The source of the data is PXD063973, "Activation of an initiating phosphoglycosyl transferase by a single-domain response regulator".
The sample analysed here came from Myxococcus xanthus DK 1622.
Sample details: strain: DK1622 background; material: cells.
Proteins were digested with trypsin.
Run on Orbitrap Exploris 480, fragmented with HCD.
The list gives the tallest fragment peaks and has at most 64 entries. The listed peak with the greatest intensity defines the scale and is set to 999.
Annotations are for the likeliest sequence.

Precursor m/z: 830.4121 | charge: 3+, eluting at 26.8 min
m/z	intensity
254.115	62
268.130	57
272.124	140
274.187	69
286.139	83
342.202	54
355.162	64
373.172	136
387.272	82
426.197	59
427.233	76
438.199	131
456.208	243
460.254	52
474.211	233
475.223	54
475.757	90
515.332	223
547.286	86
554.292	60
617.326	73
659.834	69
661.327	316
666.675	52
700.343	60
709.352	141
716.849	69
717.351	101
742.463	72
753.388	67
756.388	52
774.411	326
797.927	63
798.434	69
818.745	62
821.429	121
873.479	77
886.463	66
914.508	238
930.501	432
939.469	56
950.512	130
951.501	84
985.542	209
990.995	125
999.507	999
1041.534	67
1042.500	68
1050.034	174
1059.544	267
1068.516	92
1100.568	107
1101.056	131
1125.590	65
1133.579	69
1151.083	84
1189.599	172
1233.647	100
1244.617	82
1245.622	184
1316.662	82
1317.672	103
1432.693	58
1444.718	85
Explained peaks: y4 = 460.254, y5 +S = 547.286, y6 +N = 661.327, y7 +L = 774.411, y8 +V = 873.479, y9 +G = 930.501, y10 +E = 1059.544, y11 +W = 1245.622, y12 +A = 1316.662, y13 +Q = 1444.718, y16++ +AQK = 886.463, y18++ +PE = 999.507, y19++ +T = 1050.034, y21++ +TT = 1151.083, b12 = 1244.617, y10-H2O = 1041.534, y18-NH3++ = 990.995, b3-H2O = 272.124, b4-H2O = 373.172, EGV-H2O internal = 268.130, EGV internal = 286.139, PEAQ internal = 426.197, PEAQK internal = 554.292, y12 isotope = 1317.672
Proposed peptides: {"STTTTPEAQKQAWEGVLNSAVDR": "99%"}
Share of listed intensity explained: 51%; Cleavages seen: 14 of 22; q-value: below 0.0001; Protein: Uncharacterized protein (MXAN_2455, Q1D9J7); Position in protein: 16-38; Protein's organism: Myxococcus xanthus; Precursor neutral mass: 2488.214 Da; Order not fixed by the main ion series: S1-T2, P6-E7, A8-K10, A20-R23
Apparently also in the isolation window: LLDQGM[Oxidation]AGDNIGALVR (2+, m/z 829.93): y2 = 274.187, b3 = 342.202, y3 = 387.272, y5 = 515.332, y7 = 742.463, y9 = 914.508, y10 = 985.542, y12 = 1189.599, y14 = 1432.693